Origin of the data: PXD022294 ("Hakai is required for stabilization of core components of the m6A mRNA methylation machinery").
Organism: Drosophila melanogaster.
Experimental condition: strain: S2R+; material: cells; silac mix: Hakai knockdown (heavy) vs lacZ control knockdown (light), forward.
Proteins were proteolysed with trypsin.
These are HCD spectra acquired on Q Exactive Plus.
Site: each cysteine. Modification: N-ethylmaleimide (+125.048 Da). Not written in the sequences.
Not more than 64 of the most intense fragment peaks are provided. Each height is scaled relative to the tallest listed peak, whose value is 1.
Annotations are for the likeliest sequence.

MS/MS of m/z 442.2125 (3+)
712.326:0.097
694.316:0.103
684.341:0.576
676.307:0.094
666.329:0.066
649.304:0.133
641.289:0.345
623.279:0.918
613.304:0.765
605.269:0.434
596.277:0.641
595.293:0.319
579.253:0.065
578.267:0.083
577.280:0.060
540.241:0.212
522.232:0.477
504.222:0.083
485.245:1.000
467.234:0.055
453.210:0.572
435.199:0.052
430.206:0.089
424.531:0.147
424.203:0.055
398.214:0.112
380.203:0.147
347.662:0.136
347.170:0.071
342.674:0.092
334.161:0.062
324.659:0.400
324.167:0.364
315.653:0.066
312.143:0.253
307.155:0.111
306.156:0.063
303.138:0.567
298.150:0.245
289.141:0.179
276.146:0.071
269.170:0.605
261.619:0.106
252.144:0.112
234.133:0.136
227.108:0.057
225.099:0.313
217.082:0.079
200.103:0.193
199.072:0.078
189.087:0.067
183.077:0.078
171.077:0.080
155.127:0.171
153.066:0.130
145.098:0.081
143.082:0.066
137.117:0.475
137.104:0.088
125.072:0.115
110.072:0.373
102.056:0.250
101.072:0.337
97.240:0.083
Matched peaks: y1 +K[Label:13C(6)15N(2)] 155.127; y2 +N 269.170; y3 +E 398.214; y4 +S 485.245; y5 +Q 613.304; y5 2+ 307.155; y6 +A 684.341; y6 2+ 342.674; b2 +HS 225.099; b3 +V 324.167; b4 +E 453.210; b4 2+ 227.108; b5 +S 540.241; b6 +T 641.289; b7 +A 712.326; y1-H2O 137.117; y2-NH3 252.144; y3-H2O 380.203; y4-H2O 467.234; y5-H2O 595.293; y5-NH3 596.277; y5-H2O 2+ 298.150; y6-H2O 666.329; y6-NH3 2+ 334.161; b3-H2O 306.156; b4-H2O 435.199; b5-H2O 522.232; b5-H2O 2+ 261.619; b6-H2O 623.279; b6-H2O 2+ 312.143; b7-H2O 694.316; b7-H2O 2+ 347.662; internal ST-H2O 171.077; internal ST 189.087; internal ES-H2O 199.072; internal AQ 200.103; internal ES 217.082; imm Q 101.072; imm E 102.056; imm H 110.072
Top candidate: HSVESTAQSENK[Label:13C(6)15N(2)]
Probability correct: 99%
Not ruled out: nothing close
Modified residues: a heavy SILAC label on K12 | Elemental formula: C46[13C]6H85N15[15N]2O23 | Monoisotopic mass: 1323.6146 Da | Matched intensity: 77% | Backbone bonds with an ion: 10 of 11 | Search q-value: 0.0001 | Protein: V-type proton ATPase catalytic subunit A isoform 2 (Vha68-2, Q27331) | Position in protein: 550-561 | Precursor neutral mass: 1323.616 Da | Order taken from the database: H1-S2